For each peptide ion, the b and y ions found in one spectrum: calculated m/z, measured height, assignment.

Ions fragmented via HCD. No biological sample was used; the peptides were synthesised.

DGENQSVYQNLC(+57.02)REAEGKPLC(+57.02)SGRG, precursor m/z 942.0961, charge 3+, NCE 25
173.056 (0.04) [b2]
302.098 (0.13) [b3]
373.684 (0.10) [y7 2+]
416.141 (0.13) [b4]
466.243 (0.14) [y9 2+]
530.764 (0.06) [y10 2+]
536.225 (0.05) [y5]
544.200 (0.20) [b5]
631.232 (0.06) [b6]
708.854 (0.10) [y13 2+]
746.361 (1.00) [y7]
788.870 (0.12) [y14 2+]
845.412 (0.09) [y15 2+]
902.433 (0.27) [y16 2+]
966.462 (0.25) [y17 2+]
1039.964 (0.18) [b18 2+]
1047.994 (0.56) [y18 2+]
1060.520 (0.07) [y10]
1097.528 (0.19) [y19 2+]
1141.044 (0.48) [y20 2+]
1205.073 (0.12) [y21 2+]
1262.095 (0.05) [y22 2+]

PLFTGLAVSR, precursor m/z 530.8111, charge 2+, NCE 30
175.119 (0.03) [y1]
211.144 (0.52) [b2]
262.151 (0.03) [y2]
358.213 (0.11) [b3]
361.219 (0.03) [y3]
425.743 (0.01) [y8 2+]
432.257 (0.10) [y4]
459.260 (0.04) [b4]
482.285 (0.01) [y9 2+]
516.282 (0.01) [b5]
545.341 (0.07) [y5]
602.362 (0.29) [y6]
629.366 (0.01) [b6]
700.403 (0.01) [b7]
703.410 (0.46) [y7]
850.478 (1.00) [y8]
963.562 (0.24) [y9]

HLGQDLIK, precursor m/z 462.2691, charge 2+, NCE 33
147.113 (1.00) [y1]
251.150 (0.81) [b2]
260.197 (0.28) [y2]
276.132 (0.05) [b5 2+]
308.172 (0.06) [b3]
337.198 (0.04) [y6 2+]
373.281 (0.15) [y3]
436.230 (0.10) [b4]
488.308 (0.04) [y4]
551.257 (0.57) [b5]
664.341 (0.62) [b6]
673.388 (0.57) [y6]
777.425 (0.18) [b7]
786.472 (0.36) [y7]

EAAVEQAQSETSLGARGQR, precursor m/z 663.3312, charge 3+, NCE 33
175.119 (0.04) [y1]
201.087 (0.15) [b2]
272.124 (0.20) [b3]
322.683 (0.01) [y6 2+]
360.199 (0.03) [y3]
371.193 (0.04) [b4]
379.225 (0.01) [y7 2+]
422.741 (0.02) [y8 2+]
473.265 (0.08) [y9 2+]
500.235 (0.01) [b5]
537.786 (0.05) [y10 2+]
581.302 (0.22) [y11 2+]
644.359 (0.01) [y6]
645.331 (0.26) [y12 2+]
680.850 (0.52) [y13 2+]
744.879 (0.52) [y14 2+]
809.401 (1.00) [y15 2+]
814.897 (0.01) [b16 2+]
844.475 (0.01) [y8]
858.935 (0.28) [y16 2+]
894.453 (0.22) [y17 2+]
929.972 (0.02) [y18 2+]
945.522 (0.01) [y9]
1161.597 (0.01) [y11]
1344.628 (0.01) [b13]

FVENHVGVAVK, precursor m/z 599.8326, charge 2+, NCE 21
147.113 (0.40) [y1]
246.181 (0.16) [y2]
247.144 (0.53) [b2]
317.218 (0.25) [y3]
355.221 (0.01) [y7 2+]
376.187 (0.14) [b3]
412.243 (0.15) [y8 2+]
416.287 (0.04) [y4]
441.727 (0.01) [b8 2+]
473.308 (0.33) [y5]
476.764 (1.00) [y9 2+]
490.230 (0.07) [b4]
526.298 (0.34) [y10 2+]
572.377 (0.21) [y6]
627.289 (0.15) [b5]
709.436 (0.16) [y7]
726.357 (0.18) [b6]
783.378 (0.04) [b7]
823.478 (0.20) [y8]
882.447 (0.14) [b8]
952.521 (0.46) [y9]
953.484 (0.25) [b9]
1052.552 (0.26) [b10]